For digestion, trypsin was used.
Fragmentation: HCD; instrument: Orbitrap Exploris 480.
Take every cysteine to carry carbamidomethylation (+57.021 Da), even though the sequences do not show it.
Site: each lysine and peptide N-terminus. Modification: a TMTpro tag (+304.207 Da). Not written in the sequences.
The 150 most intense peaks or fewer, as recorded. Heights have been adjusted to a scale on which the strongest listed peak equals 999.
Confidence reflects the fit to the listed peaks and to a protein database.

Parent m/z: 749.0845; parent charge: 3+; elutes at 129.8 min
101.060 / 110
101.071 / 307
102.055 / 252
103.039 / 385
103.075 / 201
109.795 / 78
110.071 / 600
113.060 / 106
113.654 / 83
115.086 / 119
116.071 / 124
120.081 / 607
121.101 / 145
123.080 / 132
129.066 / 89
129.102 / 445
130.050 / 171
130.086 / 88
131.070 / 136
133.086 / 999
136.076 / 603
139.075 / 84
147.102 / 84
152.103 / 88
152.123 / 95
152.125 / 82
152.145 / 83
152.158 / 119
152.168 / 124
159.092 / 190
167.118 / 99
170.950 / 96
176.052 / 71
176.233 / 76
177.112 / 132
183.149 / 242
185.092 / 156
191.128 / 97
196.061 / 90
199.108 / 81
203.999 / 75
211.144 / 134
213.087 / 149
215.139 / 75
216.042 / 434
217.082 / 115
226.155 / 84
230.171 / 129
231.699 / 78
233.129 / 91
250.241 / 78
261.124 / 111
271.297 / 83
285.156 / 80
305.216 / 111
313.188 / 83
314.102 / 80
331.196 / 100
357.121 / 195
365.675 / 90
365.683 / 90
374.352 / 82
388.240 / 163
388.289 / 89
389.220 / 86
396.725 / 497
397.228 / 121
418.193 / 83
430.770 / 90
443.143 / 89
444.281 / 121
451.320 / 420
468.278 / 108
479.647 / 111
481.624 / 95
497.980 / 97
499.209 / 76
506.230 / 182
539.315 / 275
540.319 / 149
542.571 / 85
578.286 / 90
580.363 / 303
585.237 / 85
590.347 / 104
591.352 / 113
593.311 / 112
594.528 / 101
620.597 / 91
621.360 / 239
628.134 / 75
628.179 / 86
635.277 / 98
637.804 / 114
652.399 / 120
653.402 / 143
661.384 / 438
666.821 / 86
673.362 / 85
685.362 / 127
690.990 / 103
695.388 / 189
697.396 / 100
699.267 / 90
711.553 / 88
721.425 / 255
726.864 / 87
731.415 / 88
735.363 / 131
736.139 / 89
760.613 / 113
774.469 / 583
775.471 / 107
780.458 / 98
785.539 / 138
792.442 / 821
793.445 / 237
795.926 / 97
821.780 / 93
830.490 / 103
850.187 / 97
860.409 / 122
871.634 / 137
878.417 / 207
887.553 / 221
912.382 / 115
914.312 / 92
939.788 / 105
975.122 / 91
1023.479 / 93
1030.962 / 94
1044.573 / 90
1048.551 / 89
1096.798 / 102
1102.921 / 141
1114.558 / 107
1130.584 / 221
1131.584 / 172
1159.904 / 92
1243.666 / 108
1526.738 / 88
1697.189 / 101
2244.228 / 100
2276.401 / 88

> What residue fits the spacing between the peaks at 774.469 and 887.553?
The gap amounts to 113.084; the matching residue is leucine or isoleucine (L/I) at residue mass 113.084.

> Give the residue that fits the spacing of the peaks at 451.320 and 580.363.
The gap comes to 129.043. The residue that fits is glutamate (E), residue mass 129.043.

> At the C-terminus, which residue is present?
Lysine [K].

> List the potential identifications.
LDQLIY[+79.9663]IPLPDEK, probability 0.99

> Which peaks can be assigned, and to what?
101.071	imm Q
102.055	imm E
136.076	imm Y
216.042	imm Y(ph)
305.216	whole tag
396.725	y4++
397.228	y4++ 13C
451.320	y1
580.363	y2
661.384	b3
695.388	y3
774.469	b4
775.471	b4 13C
792.442	y4
793.445	y4 13C
887.553	b5
1130.584	b6
1131.584	b6 13C
1243.666	b7

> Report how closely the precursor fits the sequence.
A theoretical m/z of 749.0841 puts the error at +0.6 ppm.